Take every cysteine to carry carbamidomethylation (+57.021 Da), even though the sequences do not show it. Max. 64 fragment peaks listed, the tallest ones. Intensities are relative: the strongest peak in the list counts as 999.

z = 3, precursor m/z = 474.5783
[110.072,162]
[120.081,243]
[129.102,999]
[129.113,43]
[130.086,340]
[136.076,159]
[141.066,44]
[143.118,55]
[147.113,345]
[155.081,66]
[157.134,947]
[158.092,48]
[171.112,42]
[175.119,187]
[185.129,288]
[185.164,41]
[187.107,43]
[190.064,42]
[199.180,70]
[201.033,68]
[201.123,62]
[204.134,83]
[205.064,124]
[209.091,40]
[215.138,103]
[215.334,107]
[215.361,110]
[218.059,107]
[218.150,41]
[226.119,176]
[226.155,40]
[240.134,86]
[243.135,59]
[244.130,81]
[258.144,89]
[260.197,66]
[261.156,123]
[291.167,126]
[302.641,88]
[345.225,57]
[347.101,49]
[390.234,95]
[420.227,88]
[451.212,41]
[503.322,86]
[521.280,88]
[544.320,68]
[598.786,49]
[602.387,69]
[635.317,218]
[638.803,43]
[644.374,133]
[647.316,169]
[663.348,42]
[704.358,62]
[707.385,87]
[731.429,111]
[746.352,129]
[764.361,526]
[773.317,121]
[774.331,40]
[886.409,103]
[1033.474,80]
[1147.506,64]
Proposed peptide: KPGMTRDDLFNK
Probability: 0.90
Modifications: none; Elemental formula: C61H100N18O19S; Monoisotopic mass: 1420.7133 Da; Precursor error: -0.1 ppm; Taxon: Brachypodium distachyon
Matched peaks:
147.113  y(1) +K
261.156  y(2) +N
598.786  y(10)²⁺
647.316  y(11)²⁺ +P
226.155  b(2) +KP
451.212  b(8)²⁺
129.102  y(1)-H2O
130.086  y(1)-NH3
244.130  y(2)-NH3
638.803  y(11)-NH3²⁺
120.081  Imm-F
129.113  Imm-R

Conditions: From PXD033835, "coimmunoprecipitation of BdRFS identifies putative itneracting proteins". Species of origin: Brachypodium distachyon. Digestion of the proteins employed trypsin. The mass spectrometer used was Q Exactive HF, with HCD as the fragmentation method.